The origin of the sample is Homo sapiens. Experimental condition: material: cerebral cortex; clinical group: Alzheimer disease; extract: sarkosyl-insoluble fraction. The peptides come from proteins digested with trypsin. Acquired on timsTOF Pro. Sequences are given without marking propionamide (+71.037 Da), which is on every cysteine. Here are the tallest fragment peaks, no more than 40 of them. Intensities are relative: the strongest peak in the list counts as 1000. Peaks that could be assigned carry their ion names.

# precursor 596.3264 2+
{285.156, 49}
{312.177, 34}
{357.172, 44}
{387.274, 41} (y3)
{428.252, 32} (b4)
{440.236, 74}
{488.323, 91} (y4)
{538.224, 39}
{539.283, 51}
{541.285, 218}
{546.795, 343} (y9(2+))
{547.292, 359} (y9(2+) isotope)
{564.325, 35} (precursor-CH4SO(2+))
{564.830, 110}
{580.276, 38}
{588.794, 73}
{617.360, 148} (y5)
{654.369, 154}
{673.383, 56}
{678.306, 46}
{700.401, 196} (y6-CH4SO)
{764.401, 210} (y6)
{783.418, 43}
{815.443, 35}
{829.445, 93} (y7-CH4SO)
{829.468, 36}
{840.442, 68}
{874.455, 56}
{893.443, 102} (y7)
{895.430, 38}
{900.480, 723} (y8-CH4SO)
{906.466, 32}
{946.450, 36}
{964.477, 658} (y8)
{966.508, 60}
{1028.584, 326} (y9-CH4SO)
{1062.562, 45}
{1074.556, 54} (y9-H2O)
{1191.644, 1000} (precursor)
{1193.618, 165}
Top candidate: VKAEM[Oxidation]ETLVR
Probability: 0.99
Elemental formula: C50H90N14O17S
Matched intensity: 73%
Bonds covered: 7 of 9
Protein match: Dihydropyrimidinase-related protein 5 (DPYSL5, Q9BPU6)
Residues: 141-150
Protein's organism: Homo sapiens
Measured neutral mass: 1190.638 Da